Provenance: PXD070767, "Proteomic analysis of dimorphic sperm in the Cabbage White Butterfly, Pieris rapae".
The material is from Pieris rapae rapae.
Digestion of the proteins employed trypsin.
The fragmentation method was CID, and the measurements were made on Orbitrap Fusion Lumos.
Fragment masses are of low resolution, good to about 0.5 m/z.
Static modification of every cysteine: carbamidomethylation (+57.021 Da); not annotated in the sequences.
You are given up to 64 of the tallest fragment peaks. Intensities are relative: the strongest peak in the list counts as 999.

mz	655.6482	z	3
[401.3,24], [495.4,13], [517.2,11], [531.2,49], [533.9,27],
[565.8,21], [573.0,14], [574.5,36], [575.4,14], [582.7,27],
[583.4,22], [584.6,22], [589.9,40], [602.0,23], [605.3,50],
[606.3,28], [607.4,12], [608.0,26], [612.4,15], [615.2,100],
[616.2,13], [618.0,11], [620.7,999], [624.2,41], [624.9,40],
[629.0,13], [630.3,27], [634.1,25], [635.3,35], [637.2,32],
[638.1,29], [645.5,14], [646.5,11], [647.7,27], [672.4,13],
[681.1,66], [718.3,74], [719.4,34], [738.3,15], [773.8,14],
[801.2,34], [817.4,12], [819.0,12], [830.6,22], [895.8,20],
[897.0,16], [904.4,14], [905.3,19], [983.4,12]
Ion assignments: y5 (605.3), y6 (718.3), y10^2 (582.7), b7 (801.2), b9^2 (531.2), b11^2 (624.2), b11-H2O^2 (615.2), y6 iso1 (719.4)
Proposed sequence: RPASNCDPYSVIDALMR
Reliability: 99%
Modifications: only the fixed ones; Formula: C82H133N25O27S2; Mass error: -0.8 ppm; Share of listed intensity explained: 18%; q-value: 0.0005